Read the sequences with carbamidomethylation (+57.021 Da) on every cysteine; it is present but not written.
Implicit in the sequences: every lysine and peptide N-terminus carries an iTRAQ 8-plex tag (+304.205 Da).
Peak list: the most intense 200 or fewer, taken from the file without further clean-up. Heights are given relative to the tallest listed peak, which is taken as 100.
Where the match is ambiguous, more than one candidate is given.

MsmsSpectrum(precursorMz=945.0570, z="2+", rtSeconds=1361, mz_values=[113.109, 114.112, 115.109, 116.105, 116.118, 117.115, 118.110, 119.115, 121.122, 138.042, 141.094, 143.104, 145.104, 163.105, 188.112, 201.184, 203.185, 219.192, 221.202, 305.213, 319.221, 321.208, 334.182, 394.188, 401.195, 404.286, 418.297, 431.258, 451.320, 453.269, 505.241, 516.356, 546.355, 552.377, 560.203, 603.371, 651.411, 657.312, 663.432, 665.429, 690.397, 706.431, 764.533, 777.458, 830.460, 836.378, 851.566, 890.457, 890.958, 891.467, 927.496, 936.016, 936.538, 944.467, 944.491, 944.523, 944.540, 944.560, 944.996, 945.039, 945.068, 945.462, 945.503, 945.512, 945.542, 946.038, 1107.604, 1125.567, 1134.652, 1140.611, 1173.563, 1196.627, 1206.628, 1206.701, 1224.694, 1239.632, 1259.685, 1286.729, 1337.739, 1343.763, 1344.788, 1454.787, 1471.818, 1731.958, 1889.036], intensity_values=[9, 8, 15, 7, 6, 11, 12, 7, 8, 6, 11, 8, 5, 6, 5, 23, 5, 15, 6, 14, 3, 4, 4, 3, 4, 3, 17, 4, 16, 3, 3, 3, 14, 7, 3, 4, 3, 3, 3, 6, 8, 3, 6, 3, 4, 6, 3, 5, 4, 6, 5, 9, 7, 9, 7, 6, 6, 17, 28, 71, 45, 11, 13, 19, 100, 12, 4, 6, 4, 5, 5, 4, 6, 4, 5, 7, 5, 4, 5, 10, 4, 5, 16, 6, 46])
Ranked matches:
#1 IQGSSNFSVLTK | confident, 99%
Elemental formula: C70[13C]14H141N21[15N]2O25; Theoretical neutral mass: 1888.0879 Da; Error: +6.1 ppm; Share of listed intensity explained: 28%; Order taken from the database: V9-L10
Peak assignments: tag reporter (113.11), tag reporter (114.11), tag reporter (115.11), tag reporter (116.11), tag reporter (116.12), tag reporter (117.12), tag reporter (118.11), tag reporter (119.12), tag reporter (121.12), cleaved tag (305.21), b1 (418.30), y1 (451.32), b2 (546.36), y2 (552.38), b3 (603.37), b4 (690.40), y4 (764.53), b5 (777.46), y5 (851.57), b6 (891.47), p-NH3²⁺ (936.54), b8 (1125.57), b9-H2O (1206.63), y9 (1286.73), b10 (1337.74), y10 (1343.76), y11-NH3 (1454.79), y11 (1471.82)

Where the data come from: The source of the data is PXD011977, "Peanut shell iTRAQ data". Biological source: Arachis hypogaea. Sample details: run type: fraction series; material: shell; extract: high-pH reversed-phase peptide fraction; itraq channels: mixed treatment conditions. enzyme=trypsin. Instrument used: TripleTOF 5600.